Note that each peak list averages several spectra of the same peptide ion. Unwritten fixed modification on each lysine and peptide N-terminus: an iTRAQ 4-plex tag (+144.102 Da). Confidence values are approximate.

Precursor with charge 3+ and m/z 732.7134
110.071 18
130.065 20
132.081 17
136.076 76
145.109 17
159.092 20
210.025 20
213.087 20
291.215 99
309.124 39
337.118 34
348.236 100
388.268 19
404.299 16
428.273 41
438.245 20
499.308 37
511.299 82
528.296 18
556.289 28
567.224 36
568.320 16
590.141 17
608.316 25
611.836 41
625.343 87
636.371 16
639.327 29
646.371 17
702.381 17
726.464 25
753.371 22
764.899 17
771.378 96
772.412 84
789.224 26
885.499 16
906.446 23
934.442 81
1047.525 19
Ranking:
- TYFTNYIYTLFNYGK (prob. 99%)
Modifications: only the fixed ones | Formula: C102[13C]6H150N20[15N]2O27 | Cleavages seen: 10 of 14 | Residues whose order the peaks leave open: T1-F3, T4-N5, Y8-T9
Fragment ions: [(136.076, "imm(Y)"), (145.109, "cleaved tag"), (291.215, "y1"), (348.236, "y2"), (511.299, "y3"), (528.296, "a3"), (556.289, "b3"), (608.316, "y4-NH3"), (625.343, "y4"), (639.327, "b4-H2O"), (753.371, "b5-H2O"), (771.378, "b5"), (772.412, "y5"), (885.499, "y6"), (906.446, "a6"), (934.442, "b6"), (1047.525, "b7")]

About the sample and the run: Species of origin: Plasmodium falciparum. Fragmentation: HCD.